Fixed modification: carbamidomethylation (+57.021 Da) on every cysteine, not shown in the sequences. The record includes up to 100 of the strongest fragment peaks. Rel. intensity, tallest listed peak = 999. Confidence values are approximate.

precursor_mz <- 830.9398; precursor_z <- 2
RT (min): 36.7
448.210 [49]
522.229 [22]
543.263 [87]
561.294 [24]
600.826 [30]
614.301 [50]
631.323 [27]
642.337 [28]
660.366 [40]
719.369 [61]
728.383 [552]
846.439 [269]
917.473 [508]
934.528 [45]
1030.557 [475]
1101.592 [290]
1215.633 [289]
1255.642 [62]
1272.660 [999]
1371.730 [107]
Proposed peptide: FAAVGNALADASGEVIR (99%)
Modified residues: none
Chemical formula: C72H117N21O24
Mass error: +4.2 ppm
Source protein: Bifunctional phosphatase IMPL2, chloroplastic (HISN7, Q6NPM8)
Residues: 86-102
Protein's organism: Arabidopsis thaliana
Order taken from the database: F1-A3, D10-A11, S12-R17
Annotated peaks: 660.366 is y6 | 846.439 is y8 | 917.473 is y9 | 1030.557 is y10 | 1101.592 is y11 | 1215.633 is y12 | 1272.660 is y13 | 1371.730 is y14 | 631.323 is b7 | 1255.642 is y13-NH3 | 543.263 is b6-NH3 | 614.301 is b7-NH3

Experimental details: The sample is from Arabidopsis thaliana. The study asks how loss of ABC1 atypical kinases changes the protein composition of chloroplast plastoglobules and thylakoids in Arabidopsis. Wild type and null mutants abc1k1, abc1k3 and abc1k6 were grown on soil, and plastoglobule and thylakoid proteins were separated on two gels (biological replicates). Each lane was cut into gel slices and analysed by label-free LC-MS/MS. The sample: strain: Col-0; time: 2.5 weeks growth; medium: soil, 16 hour photoperiod. Digestion of the proteins employed trypsin. Spectra were acquired on Q Exactive.